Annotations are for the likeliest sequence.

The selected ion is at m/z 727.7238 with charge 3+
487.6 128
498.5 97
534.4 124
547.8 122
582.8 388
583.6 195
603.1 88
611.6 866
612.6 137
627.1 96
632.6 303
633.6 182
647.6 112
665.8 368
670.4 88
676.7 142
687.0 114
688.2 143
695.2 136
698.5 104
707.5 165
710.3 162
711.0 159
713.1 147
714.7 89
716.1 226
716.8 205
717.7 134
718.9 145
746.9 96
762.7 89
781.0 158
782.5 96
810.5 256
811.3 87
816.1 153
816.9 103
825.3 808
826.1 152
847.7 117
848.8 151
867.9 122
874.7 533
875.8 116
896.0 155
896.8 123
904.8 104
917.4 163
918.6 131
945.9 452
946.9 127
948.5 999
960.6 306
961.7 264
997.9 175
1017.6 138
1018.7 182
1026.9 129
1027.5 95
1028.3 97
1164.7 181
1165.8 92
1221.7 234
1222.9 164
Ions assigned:
| m/z | ion |
|---|---|
| 534.4 | y4 |
| 647.6 | y5 +I |
| 810.5 | y6 +Y |
| 1221.7 | y10 |
| 611.6 | y10++ |
| 746.9 | y13++ +SAI |
| 782.5 | y14++ +A |
| 896.0 | y16++ +LN |
| 945.9 | y17++ +V |
| 960.6 | b9 |
| 498.5 | y8++ or y13+++ |
| 1222.9 | y10 M+1 |
Putative IDs:
1. YKVLNASAIPEGQYIDSK[Carbamidomethyl]K [possible]
2. YKVLNASAIPEGQYID[Carbamidomethyl]SKK [unlikely]
Observed mass: 2180.150 Da

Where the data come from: The biological source of the sample is Mus musculus. Protein cleavage by trypsin. Fragmentation: CID; instrument: LTQ Orbitrap Elite. MS2 resolution: low (0.5 m/z tolerance).